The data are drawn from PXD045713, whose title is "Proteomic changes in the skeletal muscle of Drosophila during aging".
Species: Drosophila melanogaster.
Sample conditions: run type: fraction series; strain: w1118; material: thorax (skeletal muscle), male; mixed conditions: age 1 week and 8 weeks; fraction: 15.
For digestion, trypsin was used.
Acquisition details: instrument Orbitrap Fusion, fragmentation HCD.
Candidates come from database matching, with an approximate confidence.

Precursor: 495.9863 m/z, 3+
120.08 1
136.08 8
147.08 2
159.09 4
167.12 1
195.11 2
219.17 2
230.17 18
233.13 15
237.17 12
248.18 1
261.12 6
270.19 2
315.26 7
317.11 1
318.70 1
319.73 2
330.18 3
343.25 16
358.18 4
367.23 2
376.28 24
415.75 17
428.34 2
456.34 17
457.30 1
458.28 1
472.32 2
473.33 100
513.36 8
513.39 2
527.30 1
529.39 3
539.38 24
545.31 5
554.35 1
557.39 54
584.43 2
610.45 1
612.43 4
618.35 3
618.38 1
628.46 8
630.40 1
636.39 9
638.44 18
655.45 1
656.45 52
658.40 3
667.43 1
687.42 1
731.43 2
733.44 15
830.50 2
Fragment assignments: [(136.08, "Imm-Y"), (167.12, "internal-PP-CO"), (195.11, "internal-PP"), (230.17, "tag ion"), (233.13, "internal-PY-CO"), (237.17, "y2^2"), (261.12, "internal-PY"), (315.26, "a1"), (318.70, "y3^2"), (343.25, "b1"), (358.18, "internal-PPY"), (367.23, "y4^2"), (376.28, "y1"), (415.75, "y5^2"), (428.34, "a2"), (456.34, "b2"), (473.33, "y2"), (529.39, "a3"), (539.38, "b3-H2O"), (557.39, "b3"), (618.38, "y3-H2O"), (628.46, "a4"), (636.39, "y3"), (638.44, "b4-H2O"), (656.45, "b4"), (733.44, "y4"), (830.50, "y5")]
Top hit: [+229.1629]-IITVPPYPK[+229.1629]
Confidence in the match: 99%
Modified residues: a TMT 6/10/11-plex tag on the N-terminus and a TMT 6/10/11-plex tag on K9; Chemical formula: C67[13C]8H122N12[15N]2O16; Mass error: -0.1 ppm; Cleavages seen: 8 of 8; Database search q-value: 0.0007; Protein match: Without children, isoform B (woc, A8JRE3); Position in protein: 1117-1125; Species: Drosophila melanogaster; Measured neutral mass: 1484.937 Da; Stretches of unproven order: none